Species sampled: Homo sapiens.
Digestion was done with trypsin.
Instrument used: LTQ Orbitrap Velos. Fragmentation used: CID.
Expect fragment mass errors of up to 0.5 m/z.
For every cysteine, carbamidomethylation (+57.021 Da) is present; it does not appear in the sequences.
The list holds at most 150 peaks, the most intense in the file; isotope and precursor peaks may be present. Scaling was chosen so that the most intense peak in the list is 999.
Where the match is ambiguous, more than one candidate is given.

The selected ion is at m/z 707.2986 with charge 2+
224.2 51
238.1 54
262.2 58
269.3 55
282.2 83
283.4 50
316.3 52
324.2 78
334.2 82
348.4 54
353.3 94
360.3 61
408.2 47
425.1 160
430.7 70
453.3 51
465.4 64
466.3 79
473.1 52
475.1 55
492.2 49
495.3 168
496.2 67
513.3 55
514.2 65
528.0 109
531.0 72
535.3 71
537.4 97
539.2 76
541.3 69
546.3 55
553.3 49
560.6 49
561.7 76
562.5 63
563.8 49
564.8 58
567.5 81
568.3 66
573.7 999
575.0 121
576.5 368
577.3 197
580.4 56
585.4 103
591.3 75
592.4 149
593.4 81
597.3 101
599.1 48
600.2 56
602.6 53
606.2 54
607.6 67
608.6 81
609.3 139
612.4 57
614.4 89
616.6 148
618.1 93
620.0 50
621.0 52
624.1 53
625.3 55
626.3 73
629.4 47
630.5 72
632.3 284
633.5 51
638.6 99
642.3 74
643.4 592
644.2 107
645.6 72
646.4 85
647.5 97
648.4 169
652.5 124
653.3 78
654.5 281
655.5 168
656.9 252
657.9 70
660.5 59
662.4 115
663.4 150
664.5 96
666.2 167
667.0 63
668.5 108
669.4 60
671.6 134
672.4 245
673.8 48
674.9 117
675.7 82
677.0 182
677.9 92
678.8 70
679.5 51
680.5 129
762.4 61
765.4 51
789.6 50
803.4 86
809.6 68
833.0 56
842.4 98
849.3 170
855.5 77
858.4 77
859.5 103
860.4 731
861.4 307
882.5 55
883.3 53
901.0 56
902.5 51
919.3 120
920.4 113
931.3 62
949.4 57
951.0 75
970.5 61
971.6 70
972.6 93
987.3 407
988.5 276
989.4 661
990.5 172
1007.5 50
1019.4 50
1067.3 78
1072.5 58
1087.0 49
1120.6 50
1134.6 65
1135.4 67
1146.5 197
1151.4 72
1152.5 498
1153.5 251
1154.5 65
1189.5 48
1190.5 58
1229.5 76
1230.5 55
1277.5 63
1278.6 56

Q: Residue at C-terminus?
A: It is arginine (R).

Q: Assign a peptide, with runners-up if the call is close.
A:
1. TCYEGNGHFYR[Label:13C(6)15N(4)] | 99%

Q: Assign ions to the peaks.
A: 632.3: y4+ | 803.4: y6+ | 860.4: y7+ | 989.4: y8+ | 1152.5: y9+ | 576.5: y9++ | 656.9: y10++ | 262.2: b2+ | 425.1: b3+ | 919.3: b8+ | 1229.5: b10+ | 614.4: y4-H2O+ | 1134.6: y9-H2O+ | 495.3: y3+ or y8++ | 633.5: y4+ isotope | 861.4: y7+ isotope | 990.5: y8+ isotope | 1153.5: y9+ isotope | 1230.5: b10+ isotope

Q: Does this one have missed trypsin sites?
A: Zero missed sites.

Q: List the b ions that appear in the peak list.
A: b2, b3, b8 and b10.

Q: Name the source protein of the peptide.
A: Urokinase-type plasminogen activator (PLAU, P00749), residues 69 to 79.